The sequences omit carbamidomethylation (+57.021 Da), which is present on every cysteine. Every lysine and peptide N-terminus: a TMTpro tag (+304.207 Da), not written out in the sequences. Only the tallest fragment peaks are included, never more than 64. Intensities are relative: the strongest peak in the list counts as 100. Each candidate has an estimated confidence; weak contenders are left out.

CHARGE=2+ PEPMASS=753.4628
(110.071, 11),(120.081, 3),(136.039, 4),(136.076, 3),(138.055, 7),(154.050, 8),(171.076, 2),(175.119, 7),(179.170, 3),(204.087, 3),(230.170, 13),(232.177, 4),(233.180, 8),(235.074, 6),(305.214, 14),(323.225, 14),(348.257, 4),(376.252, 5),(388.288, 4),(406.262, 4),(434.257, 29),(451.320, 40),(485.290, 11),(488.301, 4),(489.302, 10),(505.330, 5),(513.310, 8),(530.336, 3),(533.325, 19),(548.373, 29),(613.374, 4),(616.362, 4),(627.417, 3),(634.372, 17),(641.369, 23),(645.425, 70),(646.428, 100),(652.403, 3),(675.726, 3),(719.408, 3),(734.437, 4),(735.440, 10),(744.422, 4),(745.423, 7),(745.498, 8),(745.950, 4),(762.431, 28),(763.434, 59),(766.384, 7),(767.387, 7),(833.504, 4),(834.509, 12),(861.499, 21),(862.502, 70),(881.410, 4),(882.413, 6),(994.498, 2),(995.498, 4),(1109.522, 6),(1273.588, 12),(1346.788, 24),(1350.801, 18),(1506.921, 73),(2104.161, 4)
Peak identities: tag ion 305.21, a1+ 406.26, b1+ 434.26, y1+ 451.32, a2+ 505.33, b2+ 533.33, y2+ 548.37, b3-H2O+ 616.36, y3-H2O+ 627.42, b3+ 634.37, y3+ 645.43, a4+ 734.44, b4-H2O+ 744.42, b4+ 762.43, a5+ 833.50, b5+ 861.50
Candidates, best first:
1) EVTQVPPK: 0.99
Mods: only the fixed ones
Calculated mass: 1504.9110 Da
Bond coverage: 7 of 7
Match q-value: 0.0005
Order taken from the database: none

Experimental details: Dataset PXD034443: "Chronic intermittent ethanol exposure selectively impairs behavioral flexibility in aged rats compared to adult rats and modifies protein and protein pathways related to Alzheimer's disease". Sample species: Rattus norvegicus. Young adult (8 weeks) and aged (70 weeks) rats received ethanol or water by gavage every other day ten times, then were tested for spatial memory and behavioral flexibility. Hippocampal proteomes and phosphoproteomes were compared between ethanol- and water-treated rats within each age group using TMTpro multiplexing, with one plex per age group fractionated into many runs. Recorded for this sample: material: hippocampus; time: aged (70 weeks old at start); tmt mix: ethanol gavage and water gavage rats; fraction: 1. Proteins were subjected to digestion with trypsin. MS instrument: Q Exactive HF.